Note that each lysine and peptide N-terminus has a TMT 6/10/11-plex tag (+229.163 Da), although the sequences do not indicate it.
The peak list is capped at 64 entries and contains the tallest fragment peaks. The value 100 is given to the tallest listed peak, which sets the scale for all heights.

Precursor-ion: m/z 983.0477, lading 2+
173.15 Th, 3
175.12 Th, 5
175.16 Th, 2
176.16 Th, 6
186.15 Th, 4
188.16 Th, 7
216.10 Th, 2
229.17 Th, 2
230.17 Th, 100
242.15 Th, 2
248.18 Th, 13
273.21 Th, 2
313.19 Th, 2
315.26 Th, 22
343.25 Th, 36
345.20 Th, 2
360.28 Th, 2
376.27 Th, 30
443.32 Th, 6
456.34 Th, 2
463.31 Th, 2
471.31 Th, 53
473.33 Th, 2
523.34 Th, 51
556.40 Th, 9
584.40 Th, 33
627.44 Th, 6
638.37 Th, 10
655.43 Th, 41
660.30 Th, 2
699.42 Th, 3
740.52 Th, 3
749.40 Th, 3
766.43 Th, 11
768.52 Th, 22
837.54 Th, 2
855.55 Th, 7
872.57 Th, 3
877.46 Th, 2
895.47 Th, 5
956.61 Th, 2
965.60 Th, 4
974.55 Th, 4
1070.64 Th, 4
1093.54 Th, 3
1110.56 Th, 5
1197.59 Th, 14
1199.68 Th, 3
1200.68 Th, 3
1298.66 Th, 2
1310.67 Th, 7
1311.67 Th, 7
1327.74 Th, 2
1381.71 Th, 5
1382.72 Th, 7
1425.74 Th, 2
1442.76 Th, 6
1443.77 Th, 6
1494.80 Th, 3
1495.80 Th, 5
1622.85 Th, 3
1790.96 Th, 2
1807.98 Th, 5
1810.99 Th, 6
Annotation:
376.27,y1 +K
523.34,y2 +F
638.37,y3 +D
766.43,y4 +Q
895.47,y5 +E
1110.56,y7 +QS
1197.59,y8 +S
1310.67,y9 +L
1381.71,y10 +A
1494.80,y11 +L
1622.85,y12 +Q
343.25,b1 +L
471.31,b2 +Q
584.40,b3 +L
655.43,b4 +A
768.52,b5 +L
855.55,b6 +S
1070.64,b8 +QS
1199.68,b9 +E
1327.74,b10 +Q
1442.76,b11 +D
749.40,y4-17
877.46,y5-18
1093.54,y7-17
837.54,b6-18
965.60,b7-18
1425.74,b11-17
315.26,a1
443.32,a2
556.40,a3
627.44,a4
740.52,a5
974.55,prec-17^2
216.10,internal-SQ
242.15,internal-QL
313.19,internal-QLA
230.17,cleaved tag
1200.68,b9 13C
1311.67,y9 13C
1382.72,y10 13C
1443.77,b11 13C
1495.80,y11 13C
Peptide candidates: {"LQLALSQSEQDFK": "very likely"}
Mods: only the fixed ones
Elemental formula: C82[13C]8H147N19[15N]2O27
Error: -8.9 ppm
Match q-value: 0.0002

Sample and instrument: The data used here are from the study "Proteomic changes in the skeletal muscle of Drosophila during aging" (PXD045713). This one is from Drosophila melanogaster. Sample details: run type: fraction series; strain: w1118; material: thorax (skeletal muscle), male; mixed conditions: age 1 week and 8 weeks; fraction: 1. Proteolysis was carried out with trypsin. Spectra from Orbitrap Fusion, fragmentation method HCD.